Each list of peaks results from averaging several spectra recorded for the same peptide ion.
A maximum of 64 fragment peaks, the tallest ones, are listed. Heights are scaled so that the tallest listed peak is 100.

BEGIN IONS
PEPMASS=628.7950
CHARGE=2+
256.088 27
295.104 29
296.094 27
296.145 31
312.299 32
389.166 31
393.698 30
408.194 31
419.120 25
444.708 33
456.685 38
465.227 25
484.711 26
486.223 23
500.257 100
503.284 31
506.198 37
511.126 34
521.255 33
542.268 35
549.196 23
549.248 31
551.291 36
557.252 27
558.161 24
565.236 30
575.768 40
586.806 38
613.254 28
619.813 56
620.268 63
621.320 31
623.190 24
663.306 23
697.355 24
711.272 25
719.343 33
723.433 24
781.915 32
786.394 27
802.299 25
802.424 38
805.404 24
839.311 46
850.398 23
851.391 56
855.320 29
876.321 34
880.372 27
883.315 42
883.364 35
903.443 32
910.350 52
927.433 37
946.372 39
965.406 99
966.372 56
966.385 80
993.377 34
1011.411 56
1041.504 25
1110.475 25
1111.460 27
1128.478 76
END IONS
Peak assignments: {"389.17": "b3-H2O", "419.12": "int. DMGD", "506.20": "b9++", "619.81": "parent-H2O++", "620.27": "parent-NH3++", "719.34": "y7", "839.31": "b7", "850.40": "y8", "910.35": "b8", "965.41": "y9", "993.38": "b9-H2O", "1011.41": "b9", "1110.48": "b10", "1111.46": "y10-NH3", "1128.48": "y10"}
Peptide: KYDMGDEATVK
Confidence: very strong
Alternatives: none close
Monoisotopic mass: 1255.5755 Da; Intensity explained: 29%

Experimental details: Species sampled: Zea mays. The fragments were produced by CID.